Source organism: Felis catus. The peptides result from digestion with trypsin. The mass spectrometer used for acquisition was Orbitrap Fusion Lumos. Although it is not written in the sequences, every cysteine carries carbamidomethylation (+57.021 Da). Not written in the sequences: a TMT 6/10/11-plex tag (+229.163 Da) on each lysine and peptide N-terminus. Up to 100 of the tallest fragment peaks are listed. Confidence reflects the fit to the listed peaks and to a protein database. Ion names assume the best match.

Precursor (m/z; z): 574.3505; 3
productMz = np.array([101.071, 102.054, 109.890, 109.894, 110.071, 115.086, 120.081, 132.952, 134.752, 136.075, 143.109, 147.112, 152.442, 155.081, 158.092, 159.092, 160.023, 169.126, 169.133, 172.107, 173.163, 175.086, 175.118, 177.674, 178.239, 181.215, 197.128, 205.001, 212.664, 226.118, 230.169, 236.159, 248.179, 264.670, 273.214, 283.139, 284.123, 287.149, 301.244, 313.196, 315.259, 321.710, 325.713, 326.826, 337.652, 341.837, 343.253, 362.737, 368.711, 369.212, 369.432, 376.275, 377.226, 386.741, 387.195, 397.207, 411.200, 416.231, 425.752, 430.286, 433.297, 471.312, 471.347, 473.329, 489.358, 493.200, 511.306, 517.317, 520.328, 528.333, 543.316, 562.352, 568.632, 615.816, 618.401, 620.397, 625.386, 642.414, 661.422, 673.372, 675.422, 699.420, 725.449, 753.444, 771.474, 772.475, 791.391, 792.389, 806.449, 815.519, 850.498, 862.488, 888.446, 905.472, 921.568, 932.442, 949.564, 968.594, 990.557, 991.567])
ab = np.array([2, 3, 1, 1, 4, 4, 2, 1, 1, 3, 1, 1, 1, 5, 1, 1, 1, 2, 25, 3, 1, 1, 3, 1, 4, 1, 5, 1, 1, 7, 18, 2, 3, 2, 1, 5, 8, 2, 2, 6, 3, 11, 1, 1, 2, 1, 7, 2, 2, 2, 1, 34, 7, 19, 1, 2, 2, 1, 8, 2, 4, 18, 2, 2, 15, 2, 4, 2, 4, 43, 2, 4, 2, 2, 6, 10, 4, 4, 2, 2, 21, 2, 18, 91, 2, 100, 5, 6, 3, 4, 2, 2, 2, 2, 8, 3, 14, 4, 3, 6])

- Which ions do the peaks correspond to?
  y1 +K 376.275
y2 +I 489.358
y3 +E 618.401
y4 +G 675.422
y5 +P 772.475
y5(2+) 386.741
y7 +PV 968.594
b1 +I 343.253
b2 +Q 471.312
b3 +G 528.333
b4 +P 625.386
b5 +Q 753.444
b6 +P 850.498
b7 +V 949.564
y2-H2O 471.347
b3-NH3 511.306
a1 315.259
a5 725.449
a7 921.568
GP internal 155.081
PV-CO internal 169.133
PV internal 197.128
PQ internal 226.118
QGP internal 283.139
PGE internal 284.123
PGEI internal 397.207
QGPQ internal 411.200
imm Q 101.071
imm E 102.054
whole tag 230.169

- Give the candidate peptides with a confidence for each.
  IQGPQPVPGEIK - 99%

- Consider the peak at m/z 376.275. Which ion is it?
  m/z 376.275 is assigned as y1, that is, the last residue (K), charge 1+.

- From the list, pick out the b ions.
  b1, b2, b3, b4, b5, b6 and b7.

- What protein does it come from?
  Mitochondrial 2-oxodicarboxylate carrier (SLC25A21, A0ABI7X4Q2), residues 235 to 246.

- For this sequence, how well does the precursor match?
  m/z calculated: 574.3502. Resulting error: +0.4 ppm.